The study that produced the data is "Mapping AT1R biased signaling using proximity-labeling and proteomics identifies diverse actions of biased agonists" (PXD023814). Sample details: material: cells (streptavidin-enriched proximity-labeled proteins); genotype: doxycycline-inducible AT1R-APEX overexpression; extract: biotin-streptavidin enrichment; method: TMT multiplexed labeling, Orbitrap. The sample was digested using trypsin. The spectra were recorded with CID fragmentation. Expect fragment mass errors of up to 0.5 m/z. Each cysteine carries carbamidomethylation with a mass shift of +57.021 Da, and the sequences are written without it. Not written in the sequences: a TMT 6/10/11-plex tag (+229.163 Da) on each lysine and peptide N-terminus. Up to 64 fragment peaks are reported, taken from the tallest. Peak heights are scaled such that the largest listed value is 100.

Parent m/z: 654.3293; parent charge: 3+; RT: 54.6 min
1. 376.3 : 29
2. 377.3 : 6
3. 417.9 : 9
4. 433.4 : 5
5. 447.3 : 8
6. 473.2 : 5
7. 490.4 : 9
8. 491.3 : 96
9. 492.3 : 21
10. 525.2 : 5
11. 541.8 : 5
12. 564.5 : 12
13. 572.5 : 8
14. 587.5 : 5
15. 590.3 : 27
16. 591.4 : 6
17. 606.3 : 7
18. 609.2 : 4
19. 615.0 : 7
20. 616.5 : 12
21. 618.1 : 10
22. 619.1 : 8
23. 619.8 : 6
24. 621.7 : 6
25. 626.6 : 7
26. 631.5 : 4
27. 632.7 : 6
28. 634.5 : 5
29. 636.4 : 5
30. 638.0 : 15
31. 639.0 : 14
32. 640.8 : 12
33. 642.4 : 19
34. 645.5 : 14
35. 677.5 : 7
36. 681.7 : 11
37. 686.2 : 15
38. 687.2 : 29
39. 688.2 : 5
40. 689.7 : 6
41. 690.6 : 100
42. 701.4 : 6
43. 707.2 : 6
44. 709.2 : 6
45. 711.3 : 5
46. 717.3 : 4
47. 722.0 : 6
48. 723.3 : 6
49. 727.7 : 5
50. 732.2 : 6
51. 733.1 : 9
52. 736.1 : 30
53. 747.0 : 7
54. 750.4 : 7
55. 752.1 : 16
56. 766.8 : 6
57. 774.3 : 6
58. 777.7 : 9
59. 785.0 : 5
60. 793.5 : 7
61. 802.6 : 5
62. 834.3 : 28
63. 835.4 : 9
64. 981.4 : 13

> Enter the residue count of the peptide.
13 amino acid residues.

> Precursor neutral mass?
1959.966 Da; that is (m/z − 1.00728) times 3.

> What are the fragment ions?
y1: 376.3
y1 isotope: 377.3
b6++: 417.9
y2 or b7++: 491.3
y7++: 564.5
y3: 590.3
y3 isotope: 591.4
b4: 616.5
y8++: 638.0
b10++: 686.2
b5: 687.2
b5 isotope: 688.2
b11++: 736.1
y4: 750.4
b6: 834.3
b6 isotope: 835.4
b7: 981.4

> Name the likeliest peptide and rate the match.
DASLAFFDDCVDK (confidence 99%)

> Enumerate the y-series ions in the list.
y1, y3, y4, y7 and y8.

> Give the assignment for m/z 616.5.
m/z 616.5: b4, the first 4 residues (DASL), charge 1+.

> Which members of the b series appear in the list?
b4, b5, b6, b7, b10 and b11.

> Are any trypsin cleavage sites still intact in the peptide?
There are none.